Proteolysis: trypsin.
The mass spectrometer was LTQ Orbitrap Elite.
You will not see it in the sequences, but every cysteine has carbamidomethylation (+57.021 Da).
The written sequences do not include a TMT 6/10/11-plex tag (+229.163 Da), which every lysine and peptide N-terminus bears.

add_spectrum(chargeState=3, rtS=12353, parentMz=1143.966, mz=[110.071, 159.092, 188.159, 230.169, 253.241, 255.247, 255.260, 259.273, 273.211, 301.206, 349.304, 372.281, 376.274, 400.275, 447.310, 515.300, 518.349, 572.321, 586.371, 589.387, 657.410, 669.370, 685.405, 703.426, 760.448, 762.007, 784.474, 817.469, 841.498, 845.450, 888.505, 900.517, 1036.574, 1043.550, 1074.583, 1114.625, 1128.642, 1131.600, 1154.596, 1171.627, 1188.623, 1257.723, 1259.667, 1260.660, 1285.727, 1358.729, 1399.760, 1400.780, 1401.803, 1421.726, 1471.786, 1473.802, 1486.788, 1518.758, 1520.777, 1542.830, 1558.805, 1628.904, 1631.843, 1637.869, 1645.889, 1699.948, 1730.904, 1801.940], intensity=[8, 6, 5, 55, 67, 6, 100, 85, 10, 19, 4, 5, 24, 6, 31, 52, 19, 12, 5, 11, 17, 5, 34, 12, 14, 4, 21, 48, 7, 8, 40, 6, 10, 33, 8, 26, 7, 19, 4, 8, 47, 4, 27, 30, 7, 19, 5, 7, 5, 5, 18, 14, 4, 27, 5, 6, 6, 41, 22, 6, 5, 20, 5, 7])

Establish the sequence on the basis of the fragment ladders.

The precursor ion at m/z 1143.966 carries charge 3+, so its neutral mass is 3428.876 Da.

In the y series, reading runs from the C-terminus and begins at water plus a proton (19.018):
y1 376.274: +357.256 = K(+229.16)
y2 447.310: +71.036 = A
y3 518.349: +71.039 = A
y4 589.387: +71.038 = A
y5 703.426: +114.039 = N
y6 760.448: +57.022 = G
y7 817.469: +57.021 = G
y8 888.505: +71.036 = A
y9 1074.583: +186.078 = W
y10 1131.600: +57.017 = G
y11 1188.623: +57.023 = G
y12 1259.667: +71.044 = A
y13 1358.729: +99.062 = V
y14 1518.758: +160.029 = C(+57.02)
y15 1631.843: +113.085 = L/I
y16 1730.904: +99.061 = V
y17 1801.940: +71.036 = A
What is left from the last y ion to MH+: 1627.94 = a gap, left open

b ladder from the N-terminus, baseline proton = 1.007:
b1 301.206: +300.199 = A with the terminal +229.16
b2 400.275: +99.069 = V
b3 515.300: +115.025 = D
b4 572.321: +57.021 = G
b5 685.405: +113.084 = L/I
b6 784.474: +99.069 = V
b7 841.498: +57.024 = G
b9 1043.550: +202.052 = a gap (could be D + S, in either order)
b? 1628.904: +585.354 = a gap, left open
b? 1699.948: +71.044 = A

From these steps alone: AVDGLVG{202.052}{585.354}AVLCVAGGWAGGNAAAK. L = Leu or Ile.

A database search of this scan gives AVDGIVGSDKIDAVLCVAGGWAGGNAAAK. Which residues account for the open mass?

- SD: calculated 202.059, observed 202.052
- K[TMT6plex]ID: calculated 585.369, observed 585.354
The peptide's calculated mass is 3428.869 Da.

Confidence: confident
Assigned peaks: 159.092: W immonium | 230.169: cleaved tag | 273.211: a1 | 301.206: b1 | 372.281: a2 | 376.274: y1 | 400.275: b2 | 447.310: y2 | 515.300: b3 | 518.349: y3 | 572.321: b4 | 586.371: DKI internal | 589.387: y4 | 657.410: a5 | 685.405: b5 | 703.426: y5 | 760.448: y6 | 784.474: b6 | 817.469: y7 | 841.498: b7 | 888.505: y8 | 1036.574: b16++ | 1043.550: b9 | 1074.583: y9 | 1131.600: y10 | 1188.623: y11 | 1259.667: y12 | 1260.660: y12 isotope | 1358.729: y13 | 1518.758: y14 | 1628.904: b12 | 1631.843: y15 | 1699.948: b13 | 1730.904: y16 | 1801.940: y17